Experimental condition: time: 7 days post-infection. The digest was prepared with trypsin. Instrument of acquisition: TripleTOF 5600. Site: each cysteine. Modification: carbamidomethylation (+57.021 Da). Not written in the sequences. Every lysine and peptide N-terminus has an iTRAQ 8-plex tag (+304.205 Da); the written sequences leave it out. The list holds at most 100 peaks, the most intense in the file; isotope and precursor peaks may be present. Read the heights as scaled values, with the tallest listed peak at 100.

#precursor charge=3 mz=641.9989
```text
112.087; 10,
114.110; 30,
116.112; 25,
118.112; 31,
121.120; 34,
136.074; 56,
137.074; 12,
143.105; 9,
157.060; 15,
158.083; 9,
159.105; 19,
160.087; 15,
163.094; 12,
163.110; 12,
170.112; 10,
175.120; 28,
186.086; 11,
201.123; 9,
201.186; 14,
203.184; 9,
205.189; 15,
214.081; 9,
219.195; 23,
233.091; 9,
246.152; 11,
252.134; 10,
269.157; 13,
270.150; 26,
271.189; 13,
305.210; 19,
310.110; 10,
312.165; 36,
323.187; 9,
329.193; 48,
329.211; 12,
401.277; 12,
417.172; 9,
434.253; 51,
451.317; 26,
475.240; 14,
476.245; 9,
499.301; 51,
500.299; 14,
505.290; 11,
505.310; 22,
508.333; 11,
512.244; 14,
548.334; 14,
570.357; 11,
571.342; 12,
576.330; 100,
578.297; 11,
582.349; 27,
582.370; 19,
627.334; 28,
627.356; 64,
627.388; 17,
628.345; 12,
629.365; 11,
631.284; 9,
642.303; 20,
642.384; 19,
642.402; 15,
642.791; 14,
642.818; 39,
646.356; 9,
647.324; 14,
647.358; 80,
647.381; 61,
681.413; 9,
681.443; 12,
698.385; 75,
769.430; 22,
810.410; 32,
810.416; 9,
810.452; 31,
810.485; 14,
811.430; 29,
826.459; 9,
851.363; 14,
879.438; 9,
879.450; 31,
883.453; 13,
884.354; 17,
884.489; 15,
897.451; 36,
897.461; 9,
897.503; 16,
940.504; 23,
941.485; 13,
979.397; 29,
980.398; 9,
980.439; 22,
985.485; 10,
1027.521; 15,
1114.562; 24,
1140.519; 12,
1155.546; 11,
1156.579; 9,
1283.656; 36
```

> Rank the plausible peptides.
EAAAYSSGGGAAGAGLPGR, probability 99%

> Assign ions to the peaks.
112.087 R-NH3 immonium; 114.110 tag reporter; 116.112 tag reporter; 118.112 tag reporter; 121.120 tag reporter; 136.074 Y immonium; 175.120 y(1); 186.086 internal-GGA; 305.210 whole tag; 312.165 y(3)-NH3; 329.193 y(3); 434.253 b(1); 499.301 y(5); 500.299 y(5) iso1; 505.290 b(2); 548.334 a(3); 576.330 b(3); 627.356 y(7); 629.365 b(4)-H2O; 647.358 b(4); 698.385 y(8); 769.430 y(9); 810.416 b(5); 826.459 y(10); 879.450 b(6)-H2O; 897.461 b(6); 940.504 y(12); 1027.521 y(13); 1114.562 y(14); 1155.546 b(10)

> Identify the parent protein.
Transcription factor GATA-4 (GATA4, A0ABI7WSC2), residues 128 to 146.

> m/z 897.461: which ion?
Peak at m/z 897.461, assigned b(6): the first 6 residues (EAAAYS), charge 1+.